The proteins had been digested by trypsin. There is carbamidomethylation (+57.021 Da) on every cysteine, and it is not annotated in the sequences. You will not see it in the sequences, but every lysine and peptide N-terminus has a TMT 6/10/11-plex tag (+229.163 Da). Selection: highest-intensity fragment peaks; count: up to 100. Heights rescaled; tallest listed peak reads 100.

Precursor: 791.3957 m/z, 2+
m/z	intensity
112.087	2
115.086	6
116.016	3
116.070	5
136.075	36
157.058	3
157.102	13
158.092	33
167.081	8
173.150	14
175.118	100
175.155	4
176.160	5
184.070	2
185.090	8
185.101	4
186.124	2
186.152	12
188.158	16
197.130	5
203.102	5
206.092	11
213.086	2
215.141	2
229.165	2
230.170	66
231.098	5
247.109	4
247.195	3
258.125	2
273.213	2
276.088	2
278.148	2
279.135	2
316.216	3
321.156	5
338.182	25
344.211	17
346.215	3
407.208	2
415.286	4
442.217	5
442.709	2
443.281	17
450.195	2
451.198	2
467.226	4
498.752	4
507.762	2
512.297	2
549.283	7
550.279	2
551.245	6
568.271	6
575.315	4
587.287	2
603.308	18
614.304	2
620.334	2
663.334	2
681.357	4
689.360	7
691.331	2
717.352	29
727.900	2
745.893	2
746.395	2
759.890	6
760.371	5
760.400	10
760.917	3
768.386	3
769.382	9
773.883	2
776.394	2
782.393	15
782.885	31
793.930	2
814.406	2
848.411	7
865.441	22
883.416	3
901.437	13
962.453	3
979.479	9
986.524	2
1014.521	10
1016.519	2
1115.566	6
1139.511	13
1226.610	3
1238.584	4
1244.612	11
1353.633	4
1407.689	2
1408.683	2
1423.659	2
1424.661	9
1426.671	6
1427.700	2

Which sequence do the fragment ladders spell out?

Precursor at m/z 791.3957 and 2+, hence neutral mass 1580.777 Da.

y ions read from the C-terminal end; the starting point is water plus a proton (19.018):
y1 175.118: +156.100 = R
y2 338.182: +163.064 = Y
y3 467.226: +129.044 = E
y4 568.271: +101.045 = T
y5 681.357: +113.086 = L/I
y6 768.386: +87.029 = S
y7 865.441: +97.055 = P
y8 979.479: +114.038 = N
y9 1139.511: +160.032 = C(+57.02)
y10 1238.584: +99.073 = V
Spacing between the final y ion and MH+: 343.20 = N with the terminal +229.16

b series, N-terminal residue first, counted from a proton (1.007):
b1 344.211: +343.204 = N with the terminal +229.16
b2 443.281: +99.070 = V
b3 603.308: +160.027 = C(+57.02)
b4 717.352: +114.044 = N
b5 814.406: +97.054 = P
b6 901.437: +87.031 = S
b7 1014.521: +113.084 = L/I
b8 1115.566: +101.045 = T
b9 1244.612: +129.046 = E
b10 1407.689: +163.077 = Y
Between the last b ion and the whole peptide (MH+ - H2O): 156.08 = R

Matched to NVCNPSLTEYR, 1580.782 Da calc. Caveat: nothing in these steps tells L from I.

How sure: 0.99
Peak annotations:
112.087,immonium R-NH3
136.075,immonium Y
158.092,y_1-NH3
167.081,int PS-H2O
175.118,y_1
185.090,int PS
203.102,int TE-CO
213.086,int TE-H2O
230.170,cleaved tag
231.098,int TE
316.216,a_1
321.156,y_2-NH3
338.182,y_2
344.211,b_1
415.286,a_2
443.281,b_2
450.195,y_3-NH3
467.226,y_3
551.245,y_4-NH3
568.271,y_4
575.315,a_3
603.308,b_3
663.334,y_5-H2O
681.357,y_5
689.360,a_4
691.331,int PSLTEY
717.352,b_4
768.386,y_6
782.393,prec-H2O(2+)
782.885,prec-NH3(2+)
814.406,b_5
848.411,y_7-NH3
865.441,y_7
883.416,b_6-H2O
901.437,b_6
962.453,y_8-NH3
979.479,y_8
986.524,a_7
1014.521,b_7
1115.566,b_8
1139.511,y_9
1226.610,b_9-H2O
1238.584,y_10
1244.612,b_9
1407.689,b_10
1408.683,b_10 M+1